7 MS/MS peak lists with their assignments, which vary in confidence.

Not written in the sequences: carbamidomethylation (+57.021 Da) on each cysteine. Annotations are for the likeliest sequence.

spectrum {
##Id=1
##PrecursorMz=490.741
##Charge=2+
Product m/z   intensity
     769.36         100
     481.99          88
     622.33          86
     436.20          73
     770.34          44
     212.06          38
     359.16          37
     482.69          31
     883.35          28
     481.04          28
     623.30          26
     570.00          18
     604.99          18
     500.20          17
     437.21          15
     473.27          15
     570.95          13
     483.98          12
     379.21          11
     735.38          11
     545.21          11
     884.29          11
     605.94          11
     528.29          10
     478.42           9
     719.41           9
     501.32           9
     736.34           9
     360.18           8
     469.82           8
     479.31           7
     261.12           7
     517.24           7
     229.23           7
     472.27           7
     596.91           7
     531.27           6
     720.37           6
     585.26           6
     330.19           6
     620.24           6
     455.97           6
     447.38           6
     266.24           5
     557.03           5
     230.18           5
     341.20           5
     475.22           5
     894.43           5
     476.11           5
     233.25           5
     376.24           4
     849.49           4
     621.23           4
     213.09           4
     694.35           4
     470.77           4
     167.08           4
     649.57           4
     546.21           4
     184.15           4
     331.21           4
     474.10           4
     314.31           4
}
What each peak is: y6 = 769.36 | p-H2O^2+ = 481.99 | y5 = 622.33 | y4 = 436.20 | y6 iso1 = 770.34 | b2 = 212.06 | b3 = 359.16 | p-NH3^2+ = 482.69 | y7 = 883.35 | y5 iso1 = 623.30 | y4 iso1 = 437.21 | y3 = 379.21 | b4 = 545.21 | y7 iso1 = 884.29 | b4-NH3 = 528.29 | b3 iso1 = 360.18 | a4 = 517.24 | b5-NH3 = 585.26 | b3-H2O = 341.20 | b4 iso1 = 546.21 | a2 = 184.15
Peptide call: PNFWGGFR [99%]
Modifications: none; Protein: NAD(P)H-hydrate epimerase (KP509_17G051300, A0A8T2SZD8); Protein's organism: Ceratopteris richardii; Neutral mass: 979.467 Da

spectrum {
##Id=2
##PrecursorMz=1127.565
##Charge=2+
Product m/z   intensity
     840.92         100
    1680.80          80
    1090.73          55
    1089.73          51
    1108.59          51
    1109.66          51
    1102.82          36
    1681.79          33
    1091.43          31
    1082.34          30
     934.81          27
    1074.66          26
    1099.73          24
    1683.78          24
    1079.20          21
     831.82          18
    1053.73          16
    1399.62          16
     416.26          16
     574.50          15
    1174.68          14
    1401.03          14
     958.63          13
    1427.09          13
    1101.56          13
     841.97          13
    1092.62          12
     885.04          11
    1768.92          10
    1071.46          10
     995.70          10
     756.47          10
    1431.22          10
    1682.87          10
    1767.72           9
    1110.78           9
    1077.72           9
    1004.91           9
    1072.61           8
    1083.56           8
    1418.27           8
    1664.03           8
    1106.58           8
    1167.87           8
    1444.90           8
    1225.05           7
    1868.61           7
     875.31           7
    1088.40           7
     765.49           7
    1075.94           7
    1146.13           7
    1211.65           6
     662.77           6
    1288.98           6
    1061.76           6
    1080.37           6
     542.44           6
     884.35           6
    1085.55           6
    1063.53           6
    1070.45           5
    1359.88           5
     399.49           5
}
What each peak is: y16^2+ = 840.92 | y16 = 1680.80 | y16 iso1 = 1681.79 | b17 = 1683.78 | y13 = 1399.62 | b6 = 574.50 | y11 = 1174.68 | y7 = 756.47 | y17 = 1767.72 | y17^2+ = 884.35 | b11-NH3 = 1063.53
Peptide call: SQAVTSPPSPQTSTEANPEVVK [90%]
Modifications: none; Protein: Peptidase M16C associated domain-containing protein (KP509_22G008200, A0A8T2S2I4); Protein's organism: Ceratopteris richardii; Neutral mass: 2253.115 Da

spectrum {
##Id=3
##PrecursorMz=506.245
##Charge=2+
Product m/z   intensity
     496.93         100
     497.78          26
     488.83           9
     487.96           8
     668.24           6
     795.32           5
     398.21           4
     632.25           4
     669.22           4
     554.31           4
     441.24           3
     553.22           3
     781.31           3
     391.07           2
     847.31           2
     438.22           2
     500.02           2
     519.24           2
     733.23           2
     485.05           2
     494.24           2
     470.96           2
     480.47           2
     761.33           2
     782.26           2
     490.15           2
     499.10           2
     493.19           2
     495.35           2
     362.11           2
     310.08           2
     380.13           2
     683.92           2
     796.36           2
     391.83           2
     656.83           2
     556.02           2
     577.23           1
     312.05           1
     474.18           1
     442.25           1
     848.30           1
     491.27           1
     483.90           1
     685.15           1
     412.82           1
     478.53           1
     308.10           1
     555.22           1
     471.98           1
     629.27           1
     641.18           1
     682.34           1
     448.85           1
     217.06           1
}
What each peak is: p-H2O^2+ = 496.93 | y5 = 668.24 | b4-NH3 = 441.24 | y4 = 553.22 | y6 = 781.31 | b7-NH3 = 847.31 | y3 = 438.22 | b7-NH3 iso1 = 848.30
Peptide call: QTLDDQYK picked at isotope +1 [95%]
Modifications: none; Protein: NAD(P)H-hydrate epimerase (KP509_17G051300, A0A8T2SZD8); Protein's organism: Ceratopteris richardii; Neutral mass: 1010.475 Da (M+1 peak)

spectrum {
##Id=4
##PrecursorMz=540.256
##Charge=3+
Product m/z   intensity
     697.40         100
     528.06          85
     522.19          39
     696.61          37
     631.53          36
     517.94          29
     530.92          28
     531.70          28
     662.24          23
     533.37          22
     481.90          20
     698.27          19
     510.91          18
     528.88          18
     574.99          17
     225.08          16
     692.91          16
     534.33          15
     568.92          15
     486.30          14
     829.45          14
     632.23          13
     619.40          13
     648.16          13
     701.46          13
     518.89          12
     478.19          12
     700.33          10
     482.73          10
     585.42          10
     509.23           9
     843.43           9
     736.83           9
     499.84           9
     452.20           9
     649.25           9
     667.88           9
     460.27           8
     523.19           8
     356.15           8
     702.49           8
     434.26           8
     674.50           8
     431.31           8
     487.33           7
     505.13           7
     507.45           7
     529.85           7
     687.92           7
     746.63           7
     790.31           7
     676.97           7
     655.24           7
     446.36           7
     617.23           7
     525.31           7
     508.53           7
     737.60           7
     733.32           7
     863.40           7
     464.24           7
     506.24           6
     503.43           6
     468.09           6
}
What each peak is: y12^2+ = 696.61 | y11^2+ = 631.53 | y4 = 533.37 | y13^3+ = 510.91 | y10^2+ = 574.99 | b2 = 225.08 | y5 = 648.16 | b3 = 356.15 | b6 = 655.24
Peptide call: SHMIGEGEKDTAWR picked at isotope +2 [80%]
Neutral mass: 1617.746 Da (M+2 peak)

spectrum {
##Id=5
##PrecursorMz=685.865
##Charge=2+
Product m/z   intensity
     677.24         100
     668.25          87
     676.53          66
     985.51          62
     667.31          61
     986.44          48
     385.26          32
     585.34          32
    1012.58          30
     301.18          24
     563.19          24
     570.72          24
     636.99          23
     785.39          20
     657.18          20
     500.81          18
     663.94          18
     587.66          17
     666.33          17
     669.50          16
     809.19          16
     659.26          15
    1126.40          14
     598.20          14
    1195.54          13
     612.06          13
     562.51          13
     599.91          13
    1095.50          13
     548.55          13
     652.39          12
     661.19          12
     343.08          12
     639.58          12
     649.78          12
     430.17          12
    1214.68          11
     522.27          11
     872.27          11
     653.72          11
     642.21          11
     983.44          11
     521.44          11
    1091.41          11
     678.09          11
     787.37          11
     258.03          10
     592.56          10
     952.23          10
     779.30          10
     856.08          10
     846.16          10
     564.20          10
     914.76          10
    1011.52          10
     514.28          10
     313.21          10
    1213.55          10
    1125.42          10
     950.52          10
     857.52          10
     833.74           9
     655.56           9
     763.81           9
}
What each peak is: p-NH3^2+ = 677.24 | p-H2O^2+ = 676.53 | y10 = 985.51 | y10 iso1 = 986.44 | b3 = 385.26 | b5 = 585.34 | y8 = 785.39 | b12 = 1195.54 | b10 = 1011.52 | y12 = 1213.55
Peptide call: RLDAEAAQGVPSR picked at isotope +1 [98%]
Modifications: none; Protein: Glycosyltransferase (KP509_26G062800, A0A8T2RLB1); Protein's organism: Ceratopteris richardii; Neutral mass: 1369.715 Da (M+1 peak)

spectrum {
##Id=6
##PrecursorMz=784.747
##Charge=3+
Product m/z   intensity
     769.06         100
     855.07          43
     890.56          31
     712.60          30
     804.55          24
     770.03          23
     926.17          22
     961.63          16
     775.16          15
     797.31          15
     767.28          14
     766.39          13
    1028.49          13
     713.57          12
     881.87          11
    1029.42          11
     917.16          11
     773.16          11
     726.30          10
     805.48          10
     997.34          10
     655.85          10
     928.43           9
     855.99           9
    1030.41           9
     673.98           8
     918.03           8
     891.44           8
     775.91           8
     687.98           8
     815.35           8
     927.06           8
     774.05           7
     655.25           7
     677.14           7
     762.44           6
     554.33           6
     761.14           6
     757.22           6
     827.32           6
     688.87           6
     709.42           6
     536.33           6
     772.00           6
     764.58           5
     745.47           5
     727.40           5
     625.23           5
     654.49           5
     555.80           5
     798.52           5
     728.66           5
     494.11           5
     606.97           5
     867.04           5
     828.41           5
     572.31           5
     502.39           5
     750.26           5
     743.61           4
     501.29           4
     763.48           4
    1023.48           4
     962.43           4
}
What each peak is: y13^2+ = 769.06 | y15^2+ = 855.07 | y16^2+ = 890.56 | y12^2+ = 712.60 | y14^2+ = 804.55 | y17^2+ = 926.17 | y18^2+ = 961.63 | y17-H2O^2+ = 917.16 | b9-H2O = 726.30 | y19^2+ = 997.34 | b11 = 928.43 | b10 = 815.35 | b7-H2O = 554.33 | b9-H2O iso1 = 727.40 | b7 = 572.31 | b6 = 501.29
Peptide call: STVAAAAATAINPNFNVHALQNR picked at isotope +1 [90%]
Modifications: none; Protein: E1 ubiquitin-activating enzyme (KP509_01G117400, A0A8T2VTH5); Protein's organism: Ceratopteris richardii; Neutral mass: 2351.219 Da (M+1 peak)

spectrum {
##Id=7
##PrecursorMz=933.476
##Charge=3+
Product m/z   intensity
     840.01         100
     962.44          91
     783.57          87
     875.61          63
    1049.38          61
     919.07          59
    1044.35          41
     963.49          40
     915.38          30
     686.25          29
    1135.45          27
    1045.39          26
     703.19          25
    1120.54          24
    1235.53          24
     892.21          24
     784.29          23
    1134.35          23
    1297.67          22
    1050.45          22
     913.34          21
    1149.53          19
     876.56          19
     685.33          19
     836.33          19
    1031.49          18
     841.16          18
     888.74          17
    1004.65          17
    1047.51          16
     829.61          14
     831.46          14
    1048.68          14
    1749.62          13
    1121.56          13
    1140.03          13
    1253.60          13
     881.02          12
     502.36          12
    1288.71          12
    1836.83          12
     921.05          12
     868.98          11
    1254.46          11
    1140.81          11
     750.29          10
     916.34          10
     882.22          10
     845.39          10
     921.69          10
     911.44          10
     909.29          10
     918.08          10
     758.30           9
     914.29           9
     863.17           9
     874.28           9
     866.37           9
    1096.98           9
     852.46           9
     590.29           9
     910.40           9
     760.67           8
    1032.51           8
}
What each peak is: b16^2+ = 840.01 | y9 = 962.44 | b15^2+ = 783.57 | b17^2+ = 875.61 | y10 = 1049.38 | b18^2+ = 919.07 | b10 = 1044.35 | y9 iso1 = 963.49 | b7-NH3 = 686.25 | b10 iso1 = 1045.39 | b7 = 703.19 | y11 = 1120.54 | b25^2+ = 1297.67 | y10 iso1 = 1050.45 | b7-H2O = 685.33 | b17 = 1749.62 | y11 iso1 = 1121.56 | b22-H2O^2+ = 1140.03 | y5 = 502.36 | b25-H2O^2+ = 1288.71 | b18 = 1836.83 | b9-H2O = 911.44 | b17-H2O^2+ = 866.37
Peptide call: VGFANLTPEDPPVDLIASPEFSPLSSV [60%]
Neutral mass: 2797.406 Da

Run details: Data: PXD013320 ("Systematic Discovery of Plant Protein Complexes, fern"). The biological material was derived from Ceratopteris richardii. Experimental condition: run type: fraction series; material: frond extract; extract: native extract, size exclusion chromatography. Digested with trypsin. The instrument used was Orbitrap Fusion. Fragment tolerance: 0.5 m/z.